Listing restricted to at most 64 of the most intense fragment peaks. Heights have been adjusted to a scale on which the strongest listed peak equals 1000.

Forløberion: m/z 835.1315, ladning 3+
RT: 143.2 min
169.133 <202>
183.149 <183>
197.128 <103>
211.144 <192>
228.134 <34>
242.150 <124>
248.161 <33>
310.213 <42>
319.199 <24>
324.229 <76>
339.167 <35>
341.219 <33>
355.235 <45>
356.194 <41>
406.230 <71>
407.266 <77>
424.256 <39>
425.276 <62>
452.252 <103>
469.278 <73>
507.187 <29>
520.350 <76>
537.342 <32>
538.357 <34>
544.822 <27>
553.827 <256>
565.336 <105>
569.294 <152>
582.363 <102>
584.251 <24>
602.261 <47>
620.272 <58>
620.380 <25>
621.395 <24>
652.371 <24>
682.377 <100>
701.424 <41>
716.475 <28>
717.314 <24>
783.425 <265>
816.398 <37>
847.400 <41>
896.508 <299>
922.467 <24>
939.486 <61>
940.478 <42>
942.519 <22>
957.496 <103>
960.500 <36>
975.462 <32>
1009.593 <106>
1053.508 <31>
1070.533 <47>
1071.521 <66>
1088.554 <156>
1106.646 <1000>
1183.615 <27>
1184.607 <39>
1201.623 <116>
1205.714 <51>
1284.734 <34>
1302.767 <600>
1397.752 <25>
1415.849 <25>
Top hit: GAILNISSGSGMLPVPLLTIYSATK, 99%
Calculated mass: 2502.3767 Da
Precursor error: -1.6 ppm
Share of listed intensity explained: 87%
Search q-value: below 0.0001
Protein match: Very-long-chain 3-oxoacyl-CoA reductase (HSD17B12, Q53GQ0)
Residues: 182-206
Observed mass: 2502.373 Da
Residues whose order the peaks leave open: G1-I3, S7-G11, T24-K25
Fragment ions: int PV-CO at 169.133, int LP-CO at 183.149, int PV at 197.128, int LP at 211.144, int LN at 228.134, b3 at 242.150, y2 at 248.161, int LPV at 310.213, y3 at 319.199, int PLL at 324.229, int ILN at 341.219, b4 at 355.235, y4 at 406.230, int LPVP at 407.266, int PLLT at 425.276, b5-NH3 at 452.252, b5 at 469.278, int PVPLL at 520.350, int PLLTI at 538.357, y10-H2O++ at 544.822, y10++ at 553.827, b6-NH3 at 565.336, y5 at 569.294, b6 at 582.363, int PVPLLT at 621.395, b7-NH3 at 652.371, y6 at 682.377, int PLLTIY at 701.424, y7 at 783.425, y8 at 896.508, b11-H2O at 939.486, b11-NH3 at 940.478, b11 at 957.496, y9 at 1009.593, b12-H2O at 1070.533, b12-NH3 at 1071.521, y10 at 1106.646, b13-H2O at 1183.615, b13-NH3 at 1184.607, b13 at 1201.623, y11 at 1205.714, y12 at 1302.767, b15 at 1397.752, y13 at 1415.849

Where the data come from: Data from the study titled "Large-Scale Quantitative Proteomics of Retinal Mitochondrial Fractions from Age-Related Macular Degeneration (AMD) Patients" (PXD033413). The sample was obtained from Homo sapiens. Experimental condition: material: retinal pigment epithelium, organelle-enriched fraction; clinical group: no AMD (Minnesota Grading System stage 1). The enzyme used for digestion was trypsin. The instrument was Orbitrap Fusion Lumos.